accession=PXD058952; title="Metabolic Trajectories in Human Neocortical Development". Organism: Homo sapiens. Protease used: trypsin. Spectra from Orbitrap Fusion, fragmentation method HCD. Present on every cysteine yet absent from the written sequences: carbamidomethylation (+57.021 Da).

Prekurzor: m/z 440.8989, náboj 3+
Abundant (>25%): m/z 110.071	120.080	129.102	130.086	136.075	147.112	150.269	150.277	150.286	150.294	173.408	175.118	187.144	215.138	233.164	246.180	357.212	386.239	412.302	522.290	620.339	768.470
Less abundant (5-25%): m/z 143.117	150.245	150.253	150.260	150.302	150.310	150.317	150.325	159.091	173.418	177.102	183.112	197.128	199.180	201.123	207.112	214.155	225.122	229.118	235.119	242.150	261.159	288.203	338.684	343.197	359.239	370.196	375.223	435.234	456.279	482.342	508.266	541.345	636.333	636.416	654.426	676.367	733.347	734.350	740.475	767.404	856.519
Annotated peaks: 120.080 [imm(F)], 129.102 [y1-H2O], 130.086 [y1-NH3], 147.112 [y1], 187.144 [a2], 197.128 [b2-H2O], 215.138 [b2], 246.180 [y2], 343.197 [b3], 357.212 [y3-H2O], 375.223 [y3], 456.279 [b4], 522.290 [y4], 636.333 [y5], 733.347 [y6-NH3]
Peptide: TLQLDNNFEVK (very high, 99%)
Calculated mass: 1319.6721 Da | Cleavages seen: 8 of 10 | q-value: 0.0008 | Protein: Pre-mRNA-processing factor 19 (PRPF19, Q9UMS4) | Protein positions: 429-439 | Protein's organism: Homo sapiens | Order taken from the database: T1-L2, D5-N6